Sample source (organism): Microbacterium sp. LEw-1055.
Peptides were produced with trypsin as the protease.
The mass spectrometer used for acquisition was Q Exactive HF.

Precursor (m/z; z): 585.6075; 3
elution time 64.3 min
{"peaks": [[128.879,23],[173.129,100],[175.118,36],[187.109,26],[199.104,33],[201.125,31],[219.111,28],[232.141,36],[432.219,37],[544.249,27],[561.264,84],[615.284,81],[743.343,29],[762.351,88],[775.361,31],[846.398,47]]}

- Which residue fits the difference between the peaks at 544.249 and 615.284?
  For a gap of 71.035, the match is alanine (A), with residue mass 71.037.

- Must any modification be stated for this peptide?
  Modifications to report: none.

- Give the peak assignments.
  175.118,y1
219.111,internal AF
232.141,y2
432.219,y4
544.249,b6
561.264,y5
615.284,b7
762.351,b8
775.361,y7
846.398,y8

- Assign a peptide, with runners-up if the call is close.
  GRGASDAFFADVEAEGR
Confidence: 99%
Runners-up: nothing close